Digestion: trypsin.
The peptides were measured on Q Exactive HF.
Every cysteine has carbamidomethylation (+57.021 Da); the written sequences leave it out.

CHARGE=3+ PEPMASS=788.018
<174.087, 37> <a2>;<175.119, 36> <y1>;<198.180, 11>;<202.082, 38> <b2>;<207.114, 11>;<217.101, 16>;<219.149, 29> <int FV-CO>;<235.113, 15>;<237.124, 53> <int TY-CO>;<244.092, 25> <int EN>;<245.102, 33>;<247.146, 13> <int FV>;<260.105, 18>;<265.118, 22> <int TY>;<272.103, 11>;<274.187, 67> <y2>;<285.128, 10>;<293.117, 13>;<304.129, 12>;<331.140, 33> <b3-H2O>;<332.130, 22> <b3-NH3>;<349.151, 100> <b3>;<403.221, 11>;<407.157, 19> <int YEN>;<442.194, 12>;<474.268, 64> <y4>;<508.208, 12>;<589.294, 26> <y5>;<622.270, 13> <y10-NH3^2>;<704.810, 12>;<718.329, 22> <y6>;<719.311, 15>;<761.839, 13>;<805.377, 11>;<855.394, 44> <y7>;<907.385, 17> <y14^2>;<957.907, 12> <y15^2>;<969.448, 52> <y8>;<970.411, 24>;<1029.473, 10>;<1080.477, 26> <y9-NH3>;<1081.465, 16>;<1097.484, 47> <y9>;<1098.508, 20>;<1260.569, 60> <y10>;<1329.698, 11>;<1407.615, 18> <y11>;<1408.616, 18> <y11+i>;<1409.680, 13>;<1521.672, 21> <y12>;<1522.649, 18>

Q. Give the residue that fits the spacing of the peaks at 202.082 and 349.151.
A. The residue mass of phenylalanine (F) is 147.068, which matches the gap of 147.069.

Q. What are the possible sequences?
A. NSFVTYENFYQNHEDAEVR (prob. 0.99)